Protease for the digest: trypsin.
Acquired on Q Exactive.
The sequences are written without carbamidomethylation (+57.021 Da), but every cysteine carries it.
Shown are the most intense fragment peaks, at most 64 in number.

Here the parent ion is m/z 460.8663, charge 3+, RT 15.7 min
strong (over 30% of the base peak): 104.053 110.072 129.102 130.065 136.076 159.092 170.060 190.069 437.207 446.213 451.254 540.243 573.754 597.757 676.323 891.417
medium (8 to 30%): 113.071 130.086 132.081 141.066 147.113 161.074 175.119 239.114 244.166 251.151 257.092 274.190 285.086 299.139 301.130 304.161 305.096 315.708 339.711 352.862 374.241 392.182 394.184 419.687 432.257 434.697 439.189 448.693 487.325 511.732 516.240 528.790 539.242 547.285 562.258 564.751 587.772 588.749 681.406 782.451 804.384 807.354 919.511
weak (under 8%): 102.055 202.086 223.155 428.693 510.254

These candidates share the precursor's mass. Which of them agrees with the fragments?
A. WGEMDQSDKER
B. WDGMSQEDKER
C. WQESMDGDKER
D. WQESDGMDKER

Option B. Matching b and y ions: 6 for A, 11 for B, 5 for C and 5 for D.

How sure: 0.99
Peak annotations:
102.06 imm. E
104.05 imm. M
159.09 imm. W
175.12 y1
304.16 y2
394.18 y6-NH3(2+)
432.26 y3
437.21 y7-H2O(2+)
446.21 y7(2+)
511.73 y8(2+)
540.24 y9(2+)
547.29 y4
588.75 y10-H2O(2+)
597.76 y10(2+)
676.32 y5
804.38 y6
891.42 y7